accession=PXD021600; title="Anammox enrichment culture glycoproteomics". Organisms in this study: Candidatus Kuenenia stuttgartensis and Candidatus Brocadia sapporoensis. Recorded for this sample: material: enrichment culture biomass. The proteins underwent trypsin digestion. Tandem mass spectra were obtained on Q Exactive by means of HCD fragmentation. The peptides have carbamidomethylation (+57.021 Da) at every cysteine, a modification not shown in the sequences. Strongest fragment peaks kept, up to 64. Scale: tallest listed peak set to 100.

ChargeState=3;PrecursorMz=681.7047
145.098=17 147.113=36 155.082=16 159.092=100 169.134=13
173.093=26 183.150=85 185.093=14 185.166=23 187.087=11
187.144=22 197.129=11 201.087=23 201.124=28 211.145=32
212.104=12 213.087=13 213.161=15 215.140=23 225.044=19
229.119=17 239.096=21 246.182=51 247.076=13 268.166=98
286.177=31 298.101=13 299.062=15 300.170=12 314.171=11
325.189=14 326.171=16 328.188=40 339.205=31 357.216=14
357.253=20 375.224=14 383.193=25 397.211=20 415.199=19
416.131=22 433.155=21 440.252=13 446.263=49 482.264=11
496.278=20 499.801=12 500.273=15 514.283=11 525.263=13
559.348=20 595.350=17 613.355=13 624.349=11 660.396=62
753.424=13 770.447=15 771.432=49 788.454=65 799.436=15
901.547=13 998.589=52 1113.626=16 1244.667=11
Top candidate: ATLVDLWMDPIQTIAEVK (confidence 99%)
Elemental formula: C93H151N21O28S | Monoisotopic mass: 2042.0758 Da | Precursor error: +8.0 ppm | Matched intensity: 83% | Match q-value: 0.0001 | Protein match: Strongly similar to cd1 nitrite reductase NirS (nirS, Q1Q4F5) | Position in protein: 285-302 | Neutral mass: 2042.092 Da
Explained peaks: 145.098: a2; 147.113: y1; 155.082: b2-H2O; 159.092: immonium W; 173.093: b2; 183.150: int PI-CO; 185.093: int DP-CO; 185.166: int LV-CO; 187.144: int TL-CO; 197.129: int TL-H2O; 201.087: int AE; 201.124: int DL-CO; 211.145: int PI; 213.087: int DP; 213.161: int LV; 215.140: int TL; 229.119: int DL; 246.182: y2; 247.076: int MD; 268.166: b3-H2O; 286.177: b3; 300.170: int LW; 314.171: int IAE; 326.171: int DPI; 328.188: int LVD; 339.205: int PIQ; 357.216: y3-H2O; 375.224: y3; 415.199: int DLW; 433.155: int WMD; 440.252: int PIQT; 446.263: y4; 482.264: b5-H2O; 499.801: y9++; 500.273: b5; 559.348: y5; 595.350: b6-H2O; 613.355: b6; 660.396: y6; 770.447: y7-H2O; 771.432: y7-NH3; 788.454: y7; 799.436: b7; 901.547: y8; 998.589: y9; 1113.626: y10; 1244.667: y11